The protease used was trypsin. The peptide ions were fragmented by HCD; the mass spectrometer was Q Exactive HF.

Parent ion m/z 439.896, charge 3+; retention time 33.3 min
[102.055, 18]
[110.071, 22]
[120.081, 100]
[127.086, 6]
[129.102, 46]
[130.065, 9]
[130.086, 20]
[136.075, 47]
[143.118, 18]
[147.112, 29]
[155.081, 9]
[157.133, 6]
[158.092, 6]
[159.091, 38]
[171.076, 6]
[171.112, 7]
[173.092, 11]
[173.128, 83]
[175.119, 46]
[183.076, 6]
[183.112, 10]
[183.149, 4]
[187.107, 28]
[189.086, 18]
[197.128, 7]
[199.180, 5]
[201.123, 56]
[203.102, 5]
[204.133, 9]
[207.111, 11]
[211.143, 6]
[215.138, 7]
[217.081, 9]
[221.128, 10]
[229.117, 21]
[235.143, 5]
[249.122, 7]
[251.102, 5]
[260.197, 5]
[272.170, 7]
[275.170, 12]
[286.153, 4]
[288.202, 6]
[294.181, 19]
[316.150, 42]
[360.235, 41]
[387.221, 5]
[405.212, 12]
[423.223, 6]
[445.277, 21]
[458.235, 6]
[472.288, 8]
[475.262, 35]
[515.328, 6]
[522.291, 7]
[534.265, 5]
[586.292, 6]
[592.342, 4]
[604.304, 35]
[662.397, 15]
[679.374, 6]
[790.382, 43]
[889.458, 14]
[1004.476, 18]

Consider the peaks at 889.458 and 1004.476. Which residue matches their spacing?
That is a gap of 115.018, so it matches aspartate (D) (residue mass 115.027).

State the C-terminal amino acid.
Residue: arginine (R).

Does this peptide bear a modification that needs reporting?
No, none.

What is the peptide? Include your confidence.
ISLDVWEDGKR 99%

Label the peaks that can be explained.
102.055 imm(E); 158.092 y1-NH3; 159.091 imm(W); 173.128 a2; 175.119 y1; 183.112 b2-H2O; 201.123 b2; 316.150 int SLD; 360.235 y3; 458.235 y4-NH3; 475.262 y4; 586.292 y5-H2O; 604.304 y5; 790.382 y6; 889.458 y7; 1004.476 y8